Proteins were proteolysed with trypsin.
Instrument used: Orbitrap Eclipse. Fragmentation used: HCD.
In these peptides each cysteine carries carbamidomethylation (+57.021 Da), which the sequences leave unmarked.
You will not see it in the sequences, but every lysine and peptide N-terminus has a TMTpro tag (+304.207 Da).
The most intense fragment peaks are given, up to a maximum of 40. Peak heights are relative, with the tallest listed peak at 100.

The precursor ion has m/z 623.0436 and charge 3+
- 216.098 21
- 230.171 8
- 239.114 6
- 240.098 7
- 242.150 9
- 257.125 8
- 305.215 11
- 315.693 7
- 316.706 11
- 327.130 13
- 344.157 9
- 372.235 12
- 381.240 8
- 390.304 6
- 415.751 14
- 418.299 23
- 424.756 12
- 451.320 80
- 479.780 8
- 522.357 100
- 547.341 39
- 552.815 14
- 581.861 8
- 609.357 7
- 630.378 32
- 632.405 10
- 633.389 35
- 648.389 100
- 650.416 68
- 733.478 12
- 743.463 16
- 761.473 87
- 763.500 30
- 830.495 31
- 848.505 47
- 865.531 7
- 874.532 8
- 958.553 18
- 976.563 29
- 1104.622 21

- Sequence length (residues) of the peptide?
  11 residues long.

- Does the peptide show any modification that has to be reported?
  Negative.

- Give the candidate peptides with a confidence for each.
  1. IETLSQQLQAK | firm

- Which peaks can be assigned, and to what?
  451.320 y_1, 522.357 y_2, 650.416 y_3, 763.500 y_4, 418.299 b_1, 547.341 b_2, 648.389 b_3, 761.473 b_4, 848.505 b_5, 976.563 b_6, 1104.622 b_7, 632.405 y_3-H2O, 633.389 y_3-NH3, 874.532 y_5-NH3, 630.378 b_3-H2O, 743.463 b_4-H2O, 830.495 b_5-H2O, 958.553 b_6-H2O, 390.304 a_1, 733.478 a_4, 216.098 internal SQ, 242.150 internal QL, 257.125 internal QQ, 344.157 internal SQQ, 305.215 tag ion

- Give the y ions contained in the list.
  y1, y2, y3 and y4.

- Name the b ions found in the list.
  b1, b2, b3, b4, b5, b6 and b7.